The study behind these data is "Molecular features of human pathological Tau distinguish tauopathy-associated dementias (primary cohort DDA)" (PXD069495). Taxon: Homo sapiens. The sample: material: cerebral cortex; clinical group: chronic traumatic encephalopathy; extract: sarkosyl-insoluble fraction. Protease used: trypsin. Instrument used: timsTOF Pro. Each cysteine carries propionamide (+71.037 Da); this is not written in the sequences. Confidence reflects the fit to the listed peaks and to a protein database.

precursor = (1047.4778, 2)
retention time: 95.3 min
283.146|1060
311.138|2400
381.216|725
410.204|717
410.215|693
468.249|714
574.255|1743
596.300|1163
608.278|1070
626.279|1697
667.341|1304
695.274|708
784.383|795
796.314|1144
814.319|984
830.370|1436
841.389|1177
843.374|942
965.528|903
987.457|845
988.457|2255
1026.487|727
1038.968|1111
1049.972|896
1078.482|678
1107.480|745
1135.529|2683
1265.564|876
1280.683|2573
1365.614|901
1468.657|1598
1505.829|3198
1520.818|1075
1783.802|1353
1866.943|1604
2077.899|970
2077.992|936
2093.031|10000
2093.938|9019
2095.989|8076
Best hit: YFVSEGFEFFCAQSFSK (prob. 0.99)
PTMs: only the fixed ones
Chemical formula: C100H132N20O28S
Mass error: +8.1 ppm
Share of listed intensity explained: 43%
From protein: Aspartate aminotransferase, cytoplasmic (GOT1, P17174)
Location: 243-259
Observed mass: 2092.941 Da
Stretches of unproven order: Y1-F2, S4-E5, G6-F7, F15-K17
Explained peaks: 2093.938 -> precursor+; 1135.529 -> y9+; 311.138 -> b2+; 988.457 -> y8+; 626.279 -> b5+; 1468.657 -> y12+; 830.370 -> b7+; 1783.802 -> y15+; 667.341 -> y6+; 841.389 -> y7+; 596.300 -> y5+; 1038.968 -> precursor-NH3++; 608.278 -> b5-H2O+; 283.146 -> a2+; 381.216 -> y3+; 410.204 -> b3+; 468.249 -> y4+